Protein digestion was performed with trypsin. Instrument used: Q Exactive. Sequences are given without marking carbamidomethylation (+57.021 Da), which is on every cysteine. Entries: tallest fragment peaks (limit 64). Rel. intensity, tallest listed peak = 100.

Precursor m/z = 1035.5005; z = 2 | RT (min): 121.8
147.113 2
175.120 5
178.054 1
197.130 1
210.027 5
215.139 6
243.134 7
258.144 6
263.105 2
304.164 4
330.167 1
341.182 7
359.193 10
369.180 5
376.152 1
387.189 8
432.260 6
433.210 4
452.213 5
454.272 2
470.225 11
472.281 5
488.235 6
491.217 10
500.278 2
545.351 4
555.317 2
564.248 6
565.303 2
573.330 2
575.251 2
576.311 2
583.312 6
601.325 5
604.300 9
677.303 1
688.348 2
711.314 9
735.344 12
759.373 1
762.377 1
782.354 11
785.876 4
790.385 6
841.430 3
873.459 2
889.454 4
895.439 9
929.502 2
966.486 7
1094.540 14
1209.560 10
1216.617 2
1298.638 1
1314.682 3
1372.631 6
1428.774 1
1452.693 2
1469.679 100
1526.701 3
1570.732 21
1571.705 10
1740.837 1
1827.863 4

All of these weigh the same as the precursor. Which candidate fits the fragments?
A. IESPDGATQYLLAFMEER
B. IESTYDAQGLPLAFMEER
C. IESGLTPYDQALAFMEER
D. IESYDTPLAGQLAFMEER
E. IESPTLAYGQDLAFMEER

Option: C; peptide: IESGLTPYDQALAFMEER.

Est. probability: 0.99
Fragment assignments:
175.120 y1
215.139 a2
243.134 b2
258.144 int(SGL)
304.164 y2
330.167 b3
359.193 a4
369.180 b4-H2O
376.152 int(PYD)
387.189 b4
433.210 y3
472.281 a5
500.278 b5
564.248 y4
573.330 a6
575.251 int(PYDQA)
583.312 b6-H2O
601.325 b6
711.314 y5
735.344 y12(2+)
782.354 y6
785.876 y13(2+)
895.439 y7
966.486 y8
1094.540 y9
1209.560 y10
1372.631 y11
1469.679 y12
1570.732 y13
1740.837 y15
1827.863 y16